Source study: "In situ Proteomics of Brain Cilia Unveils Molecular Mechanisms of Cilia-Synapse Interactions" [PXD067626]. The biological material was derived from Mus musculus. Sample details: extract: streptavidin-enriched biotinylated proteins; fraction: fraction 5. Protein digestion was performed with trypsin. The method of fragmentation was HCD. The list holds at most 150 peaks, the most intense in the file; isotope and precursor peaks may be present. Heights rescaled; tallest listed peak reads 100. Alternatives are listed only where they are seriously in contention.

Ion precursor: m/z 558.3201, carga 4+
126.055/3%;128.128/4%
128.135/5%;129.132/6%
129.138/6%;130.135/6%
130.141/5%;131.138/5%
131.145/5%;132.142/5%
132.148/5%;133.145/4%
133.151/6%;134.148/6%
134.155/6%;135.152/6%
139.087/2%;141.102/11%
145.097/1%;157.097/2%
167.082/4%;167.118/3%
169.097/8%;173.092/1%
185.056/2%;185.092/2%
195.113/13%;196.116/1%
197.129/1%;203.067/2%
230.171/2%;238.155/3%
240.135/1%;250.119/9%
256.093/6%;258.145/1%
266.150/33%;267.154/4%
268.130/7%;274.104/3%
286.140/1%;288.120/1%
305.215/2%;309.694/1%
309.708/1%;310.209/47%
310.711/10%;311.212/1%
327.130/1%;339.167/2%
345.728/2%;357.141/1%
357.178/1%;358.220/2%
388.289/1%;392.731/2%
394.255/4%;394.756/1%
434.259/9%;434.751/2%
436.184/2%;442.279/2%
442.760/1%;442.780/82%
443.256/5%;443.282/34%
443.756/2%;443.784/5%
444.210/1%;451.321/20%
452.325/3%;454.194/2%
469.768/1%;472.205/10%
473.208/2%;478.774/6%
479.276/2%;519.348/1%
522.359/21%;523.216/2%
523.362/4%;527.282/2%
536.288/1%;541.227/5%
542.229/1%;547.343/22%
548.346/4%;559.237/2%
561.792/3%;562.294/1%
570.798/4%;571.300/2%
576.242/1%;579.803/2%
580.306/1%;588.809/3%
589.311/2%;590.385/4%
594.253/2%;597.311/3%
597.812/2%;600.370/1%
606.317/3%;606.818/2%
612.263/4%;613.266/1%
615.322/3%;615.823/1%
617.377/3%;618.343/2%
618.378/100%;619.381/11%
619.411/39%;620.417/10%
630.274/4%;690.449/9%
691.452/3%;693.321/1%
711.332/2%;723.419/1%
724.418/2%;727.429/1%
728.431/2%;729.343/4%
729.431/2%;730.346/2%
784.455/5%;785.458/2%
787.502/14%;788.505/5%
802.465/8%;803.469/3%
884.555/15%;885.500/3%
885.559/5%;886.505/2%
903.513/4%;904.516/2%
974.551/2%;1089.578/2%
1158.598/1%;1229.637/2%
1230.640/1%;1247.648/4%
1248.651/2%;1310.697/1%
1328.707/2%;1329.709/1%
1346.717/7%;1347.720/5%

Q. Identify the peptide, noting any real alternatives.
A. (tmtpro)-ELAPSTADSAVPPAPAK(tmtpro) (prob. 0.99)

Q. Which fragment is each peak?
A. 128.13 is reporter ion; 128.14 is reporter ion; 129.13 is reporter ion; 129.14 is reporter ion; 130.14 is reporter ion; 130.14 is reporter ion; 131.14 is reporter ion; 131.15 is reporter ion; 132.14 is reporter ion; 132.15 is reporter ion; 133.15 is reporter ion; 133.15 is reporter ion; 134.15 is reporter ion; 134.16 is reporter ion; 135.15 is reporter ion; 141.10 is internal-AP-28; 145.10 is internal-TA-28; 157.10 is internal-PS-28; 167.08 is internal-PS-18; 167.12 is internal-PP-28; 169.10 is internal-AP; 173.09 is internal-TA; 185.06 is internal-DS-18; 185.09 is internal-PS; 195.11 is internal-PP; 196.12 is internal-PP iso1; 197.13 is internal-VP; 203.07 is internal-DS; 240.14 is internal-APA; 256.09 is internal-ADS-18; 258.15 is internal-SAV; 266.15 is internal-PPA; 267.15 is internal-PPA iso1; 268.13 is internal-PST-18; 274.10 is internal-ADS; 286.14 is internal-PST; 288.12 is internal-TAD; 305.22 is tag ion; 310.21 is y_3^2+; 310.71 is y_3^2+ iso1; 311.21 is y_3^2+ iso2; 345.73 is y_4^2+; 357.18 is internal-APST; 394.26 is y_5^2+; 394.76 is y_5^2+ iso1; 434.26 is b_1; 442.78 is y_6^2+; 443.28 is y_6^2+ iso1; 443.78 is y_6^2+ iso2; 451.32 is y_1; 452.33 is y_1 iso1; 472.21 is internal-PSTAD; 473.21 is internal-PSTAD iso1; 519.35 is a_2; 522.36 is y_2; 523.36 is y_2 iso1; 547.34 is b_2; 548.35 is b_2 iso1; 559.24 is internal-PSTADS; 590.39 is a_3; 600.37 is b_3-18; 618.38 is b_3; 619.38 is b_3 iso1; 619.41 is y_3; 620.42 is y_3 iso1; 690.45 is y_4; 691.45 is y_4 iso1; 784.46 is b_5-18; 785.46 is b_5-18 iso1; 787.50 is y_5; 788.51 is y_5 iso1; 802.47 is b_5; 803.47 is b_5 iso1; 884.56 is y_6; 885.50 is b_6-18; 885.56 is y_6 iso1; 886.51 is b_6-18 iso1; 903.51 is b_6; 904.52 is b_6 iso1; 974.55 is b_7; 1089.58 is b_8; 1158.60 is b_9-18; 1229.64 is b_10-18; 1230.64 is b_10-18 iso1; 1247.65 is b_10; 1248.65 is b_10 iso1; 1328.71 is b_11-18; 1329.71 is b_11-18 iso1; 1346.72 is b_11; 1347.72 is b_11 iso1

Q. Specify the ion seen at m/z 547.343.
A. The ion observed at m/z 547.343 is b_2. It represents the first 2 residues (EL), charge 1+.

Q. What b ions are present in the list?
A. b1, b2, b3, b5, b6, b7, b8, b10 and b11.

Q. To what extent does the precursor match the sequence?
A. The calculated m/z equals 558.3198; accordingly, the error equals +0.5 ppm.